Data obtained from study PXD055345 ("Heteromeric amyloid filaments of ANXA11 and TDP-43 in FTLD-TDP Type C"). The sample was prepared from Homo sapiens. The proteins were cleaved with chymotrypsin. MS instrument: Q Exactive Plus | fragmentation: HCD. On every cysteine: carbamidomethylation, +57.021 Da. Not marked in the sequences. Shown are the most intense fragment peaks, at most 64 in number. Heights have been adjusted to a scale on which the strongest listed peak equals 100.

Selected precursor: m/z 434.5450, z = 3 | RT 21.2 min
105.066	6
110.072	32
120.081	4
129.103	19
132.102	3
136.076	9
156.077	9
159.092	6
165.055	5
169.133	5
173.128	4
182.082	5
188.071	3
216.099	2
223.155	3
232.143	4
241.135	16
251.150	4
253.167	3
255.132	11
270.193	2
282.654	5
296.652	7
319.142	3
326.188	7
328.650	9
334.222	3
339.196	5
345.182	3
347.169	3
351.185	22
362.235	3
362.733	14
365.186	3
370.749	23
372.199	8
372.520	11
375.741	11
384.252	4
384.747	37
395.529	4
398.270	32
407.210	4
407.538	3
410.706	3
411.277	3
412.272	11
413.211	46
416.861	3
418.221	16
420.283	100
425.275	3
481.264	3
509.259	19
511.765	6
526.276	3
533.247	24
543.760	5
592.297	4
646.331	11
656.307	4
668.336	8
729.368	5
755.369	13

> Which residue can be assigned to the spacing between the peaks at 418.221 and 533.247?
The peaks are 115.026 apart, matching aspartate (D) with residue mass 115.027.

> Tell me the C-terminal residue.
That is tryptophan (W).

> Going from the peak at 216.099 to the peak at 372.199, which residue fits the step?
For a gap of 156.100, the match is arginine (R), with residue mass 156.101.

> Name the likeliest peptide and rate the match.
SQRHM[Oxidation]IDGRW (0.99)

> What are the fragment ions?
precursor-CH4SO+++ 413.211; imm(H) 110.072; y4 533.247; b4 509.259; y3 418.221; y5 646.331; b4++ 255.132; b5++ 328.650; b3 372.199; imm(W) 159.092; y6-CH4SO 729.368; b5-CH4SO 592.297; a4 481.264; b2 216.099

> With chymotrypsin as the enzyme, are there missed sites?
Count: 0.

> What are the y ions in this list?
y3, y4 and y5.

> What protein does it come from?
TAR DNA-binding protein 43 (TARDBP, Q13148), residues 163 to 172.

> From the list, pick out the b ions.
b2, b3, b4 and b5.